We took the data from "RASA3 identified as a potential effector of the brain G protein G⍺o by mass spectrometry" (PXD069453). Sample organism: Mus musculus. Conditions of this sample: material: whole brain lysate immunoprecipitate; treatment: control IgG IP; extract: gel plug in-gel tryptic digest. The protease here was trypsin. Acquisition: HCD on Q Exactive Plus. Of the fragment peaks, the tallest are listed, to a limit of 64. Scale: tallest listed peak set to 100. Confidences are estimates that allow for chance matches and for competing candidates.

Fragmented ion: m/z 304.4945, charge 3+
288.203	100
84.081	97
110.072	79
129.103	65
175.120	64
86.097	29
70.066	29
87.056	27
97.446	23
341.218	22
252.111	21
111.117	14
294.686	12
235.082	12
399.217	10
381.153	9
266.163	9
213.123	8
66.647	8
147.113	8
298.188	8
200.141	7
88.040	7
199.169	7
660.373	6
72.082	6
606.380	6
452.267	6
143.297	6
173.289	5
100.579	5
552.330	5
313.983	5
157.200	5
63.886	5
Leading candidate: NHEDKIR (98%)
Precursor mass error: -0.4 ppm
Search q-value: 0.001
Taxon: Mus musculus
Neutral mass: 910.462 Da
Labelled peaks:
175.120 y1
288.203 y2
266.163 y4++
660.373 y5
399.217 y6++
252.111 b2
381.153 b3
200.141 y3-NH3++
235.082 b2-NH3
87.056 a1
84.081 immonium K-NH3
86.097 immonium L/I
88.040 immonium D
110.072 immonium H